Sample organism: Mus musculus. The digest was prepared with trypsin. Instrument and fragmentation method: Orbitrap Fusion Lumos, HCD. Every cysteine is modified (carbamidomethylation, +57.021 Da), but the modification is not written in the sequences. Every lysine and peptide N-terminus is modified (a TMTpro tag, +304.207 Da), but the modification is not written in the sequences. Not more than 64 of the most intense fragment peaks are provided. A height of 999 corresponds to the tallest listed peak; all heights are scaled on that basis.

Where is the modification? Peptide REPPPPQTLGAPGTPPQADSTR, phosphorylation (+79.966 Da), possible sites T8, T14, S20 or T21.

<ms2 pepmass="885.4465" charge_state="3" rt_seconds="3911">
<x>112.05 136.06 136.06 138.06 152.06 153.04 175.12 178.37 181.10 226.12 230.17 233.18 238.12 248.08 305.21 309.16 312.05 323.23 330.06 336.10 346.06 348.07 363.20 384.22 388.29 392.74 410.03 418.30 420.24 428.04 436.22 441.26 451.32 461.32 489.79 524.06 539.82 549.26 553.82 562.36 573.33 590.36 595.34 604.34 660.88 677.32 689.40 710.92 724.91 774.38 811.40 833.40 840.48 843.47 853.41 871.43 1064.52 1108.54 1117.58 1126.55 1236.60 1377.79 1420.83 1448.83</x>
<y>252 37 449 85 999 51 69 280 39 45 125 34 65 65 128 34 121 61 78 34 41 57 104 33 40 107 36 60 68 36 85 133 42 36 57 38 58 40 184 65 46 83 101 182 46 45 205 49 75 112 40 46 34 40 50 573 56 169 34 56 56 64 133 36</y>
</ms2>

Modification at T14 explains b8 2+ at 604.34, b10 2+ at 689.40 and b11 2+ at 724.91; modification at T8 does not. T14, not S20, is consistent with y3 at 363.20, y7 at 774.38 and y8 at 871.43. y3 at 363.20, y7 at 774.38 and y8 at 871.43: consistent with T14, not with T21. The modification lies on T14, hence REPPPPQTLGAPGT(ph)PPQADSTR.

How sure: near certain, 99%
Marked peaks: 175.12 is y1 | 363.20 is y3 | 549.26 is y5 | 677.32 is y6 | 774.38 is y7 | 871.43 is y8 | 436.22 is y8 2+ | 461.32 is b1 | 590.36 is b2 | 392.74 is b4 2+ | 441.26 is b5 2+ | 489.79 is b6 2+ | 553.82 is b7 2+ | 604.34 is b8 2+ | 660.88 is b9 2+ | 1377.79 is b10 | 689.40 is b10 2+ | 1448.83 is b11 | 724.91 is b11 2+ | 853.41 is y8-H2O | 1108.54 is y11-H3PO4 | 1236.60 is y13-H3PO4 | 573.33 is b2-NH3 | 384.22 is b4-NH3 2+ | 595.34 is b8-H2O 2+ | 843.47 is b14-H3PO4 2+ | 562.36 is a2 | 1420.83 is a11 | 226.12 is int. PQ | 336.10 is int. PGT(ph) | 305.21 is intact tag